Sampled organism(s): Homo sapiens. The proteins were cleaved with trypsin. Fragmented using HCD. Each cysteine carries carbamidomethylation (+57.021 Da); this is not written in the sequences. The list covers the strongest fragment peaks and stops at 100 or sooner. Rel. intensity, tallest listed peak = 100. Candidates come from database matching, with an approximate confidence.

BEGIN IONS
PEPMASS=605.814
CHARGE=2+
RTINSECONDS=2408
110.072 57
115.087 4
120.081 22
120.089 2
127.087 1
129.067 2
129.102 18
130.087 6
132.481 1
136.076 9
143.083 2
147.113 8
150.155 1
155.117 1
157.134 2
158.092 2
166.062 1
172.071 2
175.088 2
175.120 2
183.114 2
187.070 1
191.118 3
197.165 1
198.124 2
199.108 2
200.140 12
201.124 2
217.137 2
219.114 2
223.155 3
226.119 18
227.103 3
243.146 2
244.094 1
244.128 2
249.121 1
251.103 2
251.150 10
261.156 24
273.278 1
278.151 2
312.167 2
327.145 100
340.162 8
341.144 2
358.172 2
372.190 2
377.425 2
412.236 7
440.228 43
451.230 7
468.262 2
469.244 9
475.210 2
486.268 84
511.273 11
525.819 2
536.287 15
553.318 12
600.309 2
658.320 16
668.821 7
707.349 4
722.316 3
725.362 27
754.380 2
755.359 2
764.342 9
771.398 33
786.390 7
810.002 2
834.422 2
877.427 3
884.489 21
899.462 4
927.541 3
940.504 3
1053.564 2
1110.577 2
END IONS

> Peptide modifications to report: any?
Yes. What should be reported: acetylation on the N-terminus.

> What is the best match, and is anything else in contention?
[Acetyl]-FHLLGDPQNK, 0.99

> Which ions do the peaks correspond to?
110.072,imm H
120.081,imm F
129.102,y(1)-H2O
130.087,y(1)-NH3
147.113,y(1)
198.124,int(PQ-CO)
223.155,int(HL-CO)
226.119,int(PQ)
243.146,y(2)-H2O
244.128,y(2)-NH3
251.150,int(HL)
261.156,y(2)
327.145,b(2)
340.162,int(PQN)
341.144,int(DPQ)
372.190,y(3)-NH3
412.236,a(3)
440.228,b(3)
469.244,y(4)-NH3
486.268,y(4)
511.273,y(9)(2+)
553.318,b(4)
658.320,y(6)
707.349,b(6)-H2O
725.362,b(6)
754.380,y(7)-NH3
771.398,y(7)
884.489,y(8)

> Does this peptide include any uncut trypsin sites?
No missed cleavages.

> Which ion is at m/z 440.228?
The peak at m/z 440.228 is b(3): the first 3 residues (FHL), charge 1+.

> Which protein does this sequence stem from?
Sialic acid-binding Ig-like lectin 12 (SIGLEC12, Q96PQ1), residues 93 to 102.